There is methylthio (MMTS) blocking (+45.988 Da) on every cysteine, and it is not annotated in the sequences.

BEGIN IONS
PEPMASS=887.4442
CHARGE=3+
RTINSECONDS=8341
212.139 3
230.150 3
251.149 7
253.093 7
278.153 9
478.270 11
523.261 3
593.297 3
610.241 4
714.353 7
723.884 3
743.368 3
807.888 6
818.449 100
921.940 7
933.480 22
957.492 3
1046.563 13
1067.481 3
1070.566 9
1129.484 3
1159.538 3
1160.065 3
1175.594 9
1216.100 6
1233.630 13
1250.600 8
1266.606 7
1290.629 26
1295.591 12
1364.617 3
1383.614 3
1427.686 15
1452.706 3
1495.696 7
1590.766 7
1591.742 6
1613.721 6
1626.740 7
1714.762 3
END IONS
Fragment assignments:
818.449,y7
933.480,y8
1046.563,y9
1175.594,y10
1290.629,y11
1427.686,y12
714.353,y12++
1590.766,y13
1159.538,y19++
1216.100,y20++
1266.606,y21++
230.150,b2
957.492,b8
1070.566,b9
1233.630,b10
743.368,b12++
807.888,b13++
921.940,b15++
212.139,b2-H2O
253.093,int. HD
Peptide: KTLEEINELYHDEIDPATLNFR
Certainty: almost certain
Mods: none
Calculated monoisotopic mass: 2659.3130 Da
Explained intensity: 71%
Bonds covered: 11 of 21
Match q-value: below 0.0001
From protein: Inorganic phosphate transporter PHO84 (PHO84, P25297)
Protein positions: 548-569
Protein's organism: Saccharomyces cerevisiae
Stretches of unproven order: E4-E8, P16-R22

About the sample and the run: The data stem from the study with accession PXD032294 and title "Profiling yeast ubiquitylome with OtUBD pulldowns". The sample comes from Saccharomyces cerevisiae. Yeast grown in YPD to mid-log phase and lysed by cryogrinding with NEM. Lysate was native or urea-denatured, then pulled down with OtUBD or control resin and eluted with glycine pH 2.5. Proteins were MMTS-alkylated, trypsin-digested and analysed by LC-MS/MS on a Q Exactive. The sample: material: whole cell lysate, affinity pulldown eluate; medium: YPD; time: mid-exponential phase. Protease for the digest: trypsin. For these measurements the instrument was Q Exactive.